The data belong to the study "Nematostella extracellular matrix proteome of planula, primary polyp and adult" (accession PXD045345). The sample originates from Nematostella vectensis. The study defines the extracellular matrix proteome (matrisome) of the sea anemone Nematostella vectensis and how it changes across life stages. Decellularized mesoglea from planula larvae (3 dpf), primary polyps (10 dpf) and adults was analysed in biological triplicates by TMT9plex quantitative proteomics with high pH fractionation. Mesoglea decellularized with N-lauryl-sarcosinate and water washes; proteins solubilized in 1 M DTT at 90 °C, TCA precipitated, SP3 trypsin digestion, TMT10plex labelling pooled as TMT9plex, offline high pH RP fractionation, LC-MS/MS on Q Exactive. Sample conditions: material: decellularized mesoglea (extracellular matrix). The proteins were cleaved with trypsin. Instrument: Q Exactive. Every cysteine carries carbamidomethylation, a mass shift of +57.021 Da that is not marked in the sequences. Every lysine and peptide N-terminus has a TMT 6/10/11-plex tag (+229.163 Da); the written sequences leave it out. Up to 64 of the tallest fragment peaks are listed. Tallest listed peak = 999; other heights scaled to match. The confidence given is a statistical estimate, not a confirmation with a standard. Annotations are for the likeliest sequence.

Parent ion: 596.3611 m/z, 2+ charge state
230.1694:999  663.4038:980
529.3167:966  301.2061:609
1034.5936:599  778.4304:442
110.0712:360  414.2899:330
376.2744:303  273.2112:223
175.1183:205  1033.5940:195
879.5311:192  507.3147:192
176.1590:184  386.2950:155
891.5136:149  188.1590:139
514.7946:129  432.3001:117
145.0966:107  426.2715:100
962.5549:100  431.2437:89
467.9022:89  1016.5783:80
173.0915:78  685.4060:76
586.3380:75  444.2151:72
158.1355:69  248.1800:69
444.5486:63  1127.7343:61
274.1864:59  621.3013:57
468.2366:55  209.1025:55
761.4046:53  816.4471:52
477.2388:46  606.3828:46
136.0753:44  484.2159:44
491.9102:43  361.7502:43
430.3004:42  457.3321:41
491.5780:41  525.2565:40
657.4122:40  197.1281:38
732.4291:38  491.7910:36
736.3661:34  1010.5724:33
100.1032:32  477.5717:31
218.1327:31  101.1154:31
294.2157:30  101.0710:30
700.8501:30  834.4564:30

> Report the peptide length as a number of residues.
7 amino acid residues.

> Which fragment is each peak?
ion	m/z
y1 +K	376.2744
y2 +M	507.3147
y3 +V	606.3828
y4 +G	663.4038
y5 +N(+0.98)	778.4304
y6 +I	891.5136
b1 +A	301.2061
b2 +I	414.2899
b3 +N(+0.98)	529.3167
b4 +G	586.3380
b5 +V	685.4060
b6 +M	816.4471
y5-17	761.4046
a1	273.2112
a2	386.2950
a5	657.4122
cleaved tag	230.1694

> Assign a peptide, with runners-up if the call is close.
AIN(+0.98)GVMK, probability 99%

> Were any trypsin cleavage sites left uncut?
No.

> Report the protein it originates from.
Glycosyl hydrolase family 13 catalytic domain-containing protein (NEMVEDRAFT_v1g122234, A7SL23), residues 138 to 144.

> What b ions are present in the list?
b1, b2, b3, b4, b5 and b6.